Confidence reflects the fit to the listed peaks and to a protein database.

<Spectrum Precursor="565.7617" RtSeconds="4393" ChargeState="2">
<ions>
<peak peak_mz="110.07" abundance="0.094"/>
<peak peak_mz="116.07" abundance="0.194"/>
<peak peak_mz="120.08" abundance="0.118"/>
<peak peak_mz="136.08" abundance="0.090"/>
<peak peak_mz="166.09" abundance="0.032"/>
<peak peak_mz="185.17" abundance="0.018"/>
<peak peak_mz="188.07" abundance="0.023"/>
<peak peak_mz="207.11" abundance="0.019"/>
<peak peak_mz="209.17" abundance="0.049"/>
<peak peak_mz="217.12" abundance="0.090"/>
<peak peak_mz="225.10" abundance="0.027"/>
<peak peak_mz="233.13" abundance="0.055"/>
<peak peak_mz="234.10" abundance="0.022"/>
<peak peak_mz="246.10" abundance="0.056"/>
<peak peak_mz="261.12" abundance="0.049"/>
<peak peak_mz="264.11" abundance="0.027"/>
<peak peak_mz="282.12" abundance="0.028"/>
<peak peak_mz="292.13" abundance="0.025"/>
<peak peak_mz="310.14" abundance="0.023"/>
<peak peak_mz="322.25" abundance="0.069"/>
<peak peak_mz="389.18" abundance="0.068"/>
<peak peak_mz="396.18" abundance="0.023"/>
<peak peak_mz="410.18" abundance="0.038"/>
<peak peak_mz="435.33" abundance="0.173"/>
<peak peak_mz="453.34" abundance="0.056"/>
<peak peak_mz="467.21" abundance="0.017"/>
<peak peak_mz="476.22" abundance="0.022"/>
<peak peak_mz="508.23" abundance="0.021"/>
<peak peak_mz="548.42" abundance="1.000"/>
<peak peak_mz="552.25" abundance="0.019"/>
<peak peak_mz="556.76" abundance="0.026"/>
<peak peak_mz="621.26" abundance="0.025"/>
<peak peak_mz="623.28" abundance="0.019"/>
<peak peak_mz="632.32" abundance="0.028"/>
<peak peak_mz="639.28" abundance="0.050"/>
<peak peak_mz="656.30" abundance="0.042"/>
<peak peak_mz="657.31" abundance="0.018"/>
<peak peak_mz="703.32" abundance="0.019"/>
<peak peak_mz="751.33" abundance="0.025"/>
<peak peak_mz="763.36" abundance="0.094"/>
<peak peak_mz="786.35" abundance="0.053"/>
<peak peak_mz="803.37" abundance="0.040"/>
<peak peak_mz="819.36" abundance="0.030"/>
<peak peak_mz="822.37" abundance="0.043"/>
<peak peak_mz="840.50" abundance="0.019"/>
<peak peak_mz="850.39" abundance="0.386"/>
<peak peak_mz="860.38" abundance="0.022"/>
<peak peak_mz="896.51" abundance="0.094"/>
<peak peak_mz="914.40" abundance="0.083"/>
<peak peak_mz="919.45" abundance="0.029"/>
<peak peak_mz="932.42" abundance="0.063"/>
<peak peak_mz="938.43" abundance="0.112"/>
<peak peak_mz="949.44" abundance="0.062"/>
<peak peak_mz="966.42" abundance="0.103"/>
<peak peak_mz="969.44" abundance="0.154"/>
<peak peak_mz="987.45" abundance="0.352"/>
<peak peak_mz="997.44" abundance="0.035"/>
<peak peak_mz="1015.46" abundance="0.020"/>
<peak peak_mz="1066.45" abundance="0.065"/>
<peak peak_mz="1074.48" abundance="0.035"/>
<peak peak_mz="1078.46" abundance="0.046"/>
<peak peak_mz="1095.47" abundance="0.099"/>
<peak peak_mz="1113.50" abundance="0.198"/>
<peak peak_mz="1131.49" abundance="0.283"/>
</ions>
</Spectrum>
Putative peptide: YPYQSFQTP, probability 0.99
Modifications: none
Molecular formula: C54H71N11O16
Theoretical neutral mass: 1129.5080 Da
Bond coverage: 6 of 8
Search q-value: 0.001
From protein: Galectin-3-binding protein (LGALS3BP, Q08380)
Species: Homo sapiens
Precursor neutral mass: 1129.509 Da
Order taken from the database: Y1-P2, Y3-Q4
Fragment matches: 116.07 -> y_1; 120.08 -> imm(F); 217.12 -> y_2; 136.08 -> imm(Y); 914.40 -> b_7; 949.44 -> y_8-H2O; 233.13 -> a_2; 786.35 -> b_6; 639.28 -> b_5; 261.12 -> b_2; 997.44 -> b_8-H2O; 556.76 -> p-H2O^2; 621.26 -> b_5-H2O; 1015.46 -> b_8; 552.25 -> b_4
Likely co-fragmented peptide: GSHSMRYFF (2+, m/z 566.26): 166.09 -> y_1; 282.12 -> b_3; 476.22 -> y_3; 632.32 -> y_4; 656.30 -> b_6; 763.36 -> y_5; 819.36 -> b_7; 850.39 -> y_6; 966.42 -> b_8; 987.45 -> y_7; 1074.48 -> y_8

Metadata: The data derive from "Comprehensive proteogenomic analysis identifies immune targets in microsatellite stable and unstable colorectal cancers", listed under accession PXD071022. Organism of origin: Homo sapiens. Experimental condition: material: primary tumor tissue (colon); clinical group: colorectal adenocarcinoma; extract: HLA class I peptides (W6/32 immunoprecipitation). Digestion enzyme: none used. Mass spectrometer used: Orbitrap Ascend.